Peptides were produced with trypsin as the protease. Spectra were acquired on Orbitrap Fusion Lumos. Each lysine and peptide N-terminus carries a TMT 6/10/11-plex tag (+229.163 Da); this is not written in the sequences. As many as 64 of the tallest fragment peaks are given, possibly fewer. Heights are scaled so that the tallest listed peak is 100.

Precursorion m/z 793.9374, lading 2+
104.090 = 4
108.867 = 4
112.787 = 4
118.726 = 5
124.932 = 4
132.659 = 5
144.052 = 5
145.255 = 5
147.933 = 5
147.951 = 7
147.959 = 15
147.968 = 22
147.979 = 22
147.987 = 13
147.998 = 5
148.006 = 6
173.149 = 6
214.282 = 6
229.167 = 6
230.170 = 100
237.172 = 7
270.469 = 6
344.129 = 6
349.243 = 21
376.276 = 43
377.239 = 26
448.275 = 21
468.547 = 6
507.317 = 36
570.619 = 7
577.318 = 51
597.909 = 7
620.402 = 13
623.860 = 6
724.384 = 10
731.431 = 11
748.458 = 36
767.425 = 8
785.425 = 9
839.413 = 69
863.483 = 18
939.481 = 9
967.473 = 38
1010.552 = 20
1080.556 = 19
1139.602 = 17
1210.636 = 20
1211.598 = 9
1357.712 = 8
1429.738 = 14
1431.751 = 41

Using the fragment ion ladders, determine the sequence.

Neutral mass 1585.860 Da (precursor m/z 793.9374, 2+).

y ladder, read from the C-terminal end, beginning with water plus a proton (19.018):
y1 376.276: +357.258 = K(+229.16)
y2 507.317: +131.041 = M
y3 620.402: +113.085 = L/I
y4 748.458: +128.056 = Q
y5 863.483: +115.025 = D
y6 1010.552: +147.069 = F
y7 1139.602: +129.050 = E
y8 1210.636: +71.034 = A
From the end of the y ladder to the whole peptide (MH+): 376.23 = F with the terminal +229.16

b series | from N-terminus | start H+ (1.007):
b1 377.239: +376.232 = F with the terminal +229.16
b2 448.275: +71.036 = A
b3 577.318: +129.043 = E
b4 724.384: +147.066 = F
b5 839.413: +115.029 = D
b6 967.473: +128.060 = Q
b7 1080.556: +113.083 = L/I
b8 1211.598: +131.042 = M
How far from the last b ion to MH+ minus water? 357.26 = K(+229.16)

It matches FAEFDQIMK, which is 1585.858 Da by calculation. These steps cannot tell L from I.

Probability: 0.99
Ions assigned: cleaved tag = 230.17, a1 = 349.24, y1 = 376.28, b1 = 377.24, b2 = 448.28, y2 = 507.32, b3 = 577.32, y3 = 620.40, b4 = 724.38, y4-NH3 = 731.43, y4 = 748.46, p-NH3^2 = 785.43, b5 = 839.41, y5 = 863.48, a6 = 939.48, b6 = 967.47, y6 = 1010.55, b7 = 1080.56, y7 = 1139.60, y8 = 1210.64, b8 = 1211.60